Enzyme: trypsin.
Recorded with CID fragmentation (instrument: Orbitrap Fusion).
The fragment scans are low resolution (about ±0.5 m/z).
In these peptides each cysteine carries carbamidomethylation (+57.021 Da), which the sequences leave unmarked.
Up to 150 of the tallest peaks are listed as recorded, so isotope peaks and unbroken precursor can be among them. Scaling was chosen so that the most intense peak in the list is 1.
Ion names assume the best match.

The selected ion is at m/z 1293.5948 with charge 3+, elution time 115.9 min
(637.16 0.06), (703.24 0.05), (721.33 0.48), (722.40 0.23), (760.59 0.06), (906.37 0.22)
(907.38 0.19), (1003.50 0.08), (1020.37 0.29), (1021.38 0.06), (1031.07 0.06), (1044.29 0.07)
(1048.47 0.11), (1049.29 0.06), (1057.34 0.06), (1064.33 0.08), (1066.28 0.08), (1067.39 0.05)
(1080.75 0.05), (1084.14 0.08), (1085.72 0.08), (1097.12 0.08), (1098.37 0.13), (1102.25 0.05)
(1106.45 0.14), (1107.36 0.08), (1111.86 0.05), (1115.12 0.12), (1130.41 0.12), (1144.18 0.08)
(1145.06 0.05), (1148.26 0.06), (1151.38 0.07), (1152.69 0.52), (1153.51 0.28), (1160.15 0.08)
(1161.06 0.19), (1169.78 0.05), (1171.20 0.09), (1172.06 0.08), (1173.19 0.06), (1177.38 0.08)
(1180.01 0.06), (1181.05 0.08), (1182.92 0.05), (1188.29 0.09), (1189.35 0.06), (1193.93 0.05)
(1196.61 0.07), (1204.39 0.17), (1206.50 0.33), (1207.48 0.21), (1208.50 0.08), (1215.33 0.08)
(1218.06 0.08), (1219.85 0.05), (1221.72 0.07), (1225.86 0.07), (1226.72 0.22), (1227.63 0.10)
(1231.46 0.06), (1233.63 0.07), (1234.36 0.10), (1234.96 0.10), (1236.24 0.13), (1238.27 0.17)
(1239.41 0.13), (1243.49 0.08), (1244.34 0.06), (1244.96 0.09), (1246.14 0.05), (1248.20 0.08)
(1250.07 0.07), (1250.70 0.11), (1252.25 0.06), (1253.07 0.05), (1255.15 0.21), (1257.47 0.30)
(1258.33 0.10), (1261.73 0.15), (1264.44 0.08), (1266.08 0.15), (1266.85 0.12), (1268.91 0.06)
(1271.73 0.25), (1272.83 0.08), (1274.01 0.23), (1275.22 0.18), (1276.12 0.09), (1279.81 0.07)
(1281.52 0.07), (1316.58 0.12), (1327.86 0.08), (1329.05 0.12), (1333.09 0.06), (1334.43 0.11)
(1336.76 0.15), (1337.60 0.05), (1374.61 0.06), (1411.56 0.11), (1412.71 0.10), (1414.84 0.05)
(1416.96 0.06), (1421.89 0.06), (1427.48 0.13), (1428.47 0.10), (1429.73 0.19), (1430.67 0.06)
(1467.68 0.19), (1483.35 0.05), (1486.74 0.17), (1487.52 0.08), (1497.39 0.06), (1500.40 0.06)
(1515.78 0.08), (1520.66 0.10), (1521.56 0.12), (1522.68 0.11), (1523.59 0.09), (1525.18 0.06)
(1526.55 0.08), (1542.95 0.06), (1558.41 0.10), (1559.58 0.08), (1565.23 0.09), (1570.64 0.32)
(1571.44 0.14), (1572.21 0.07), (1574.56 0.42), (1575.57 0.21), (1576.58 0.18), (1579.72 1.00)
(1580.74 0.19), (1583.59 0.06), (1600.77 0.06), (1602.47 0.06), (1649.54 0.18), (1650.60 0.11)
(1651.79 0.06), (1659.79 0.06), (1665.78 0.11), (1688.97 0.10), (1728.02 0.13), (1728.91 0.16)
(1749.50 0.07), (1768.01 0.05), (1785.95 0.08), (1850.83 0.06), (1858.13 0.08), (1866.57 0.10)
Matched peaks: 703.24: y6-H2O, 721.33: y6, 722.40: y6 13C, 906.37: y8, 1020.37: y9, 1021.38: y9 13C, 1115.12: b19^2, 1152.69: y19^2, 1206.50: y10, 1207.48: y10 13C, 1316.58: y11-H2O, 1334.43: y11, 1336.76: b22^2, 1429.73: b23^2, 1486.74: b24^2, 1520.66: y12, 1570.64: b26-H2O^2 or b26-NH3^2, 1574.56: b13, 1575.57: b13 13C, 1649.54: y13, 1650.60: y13 13C, 1728.02: b29^2, 1866.57: b31^2
Top candidate: DKVSLTCM(ox)ITDFFPEDITVEWQWNGQPAENYK with an M+1 precursor (strong)
Molecular formula: C174H253N41O56S2; Matched intensity: 27%; Neutral mass: 3877.763 Da (M+1 peak); Order not fixed by the main ion series: D1-F13, P14-V19, G25-Q26, P27-E29, N30-Y31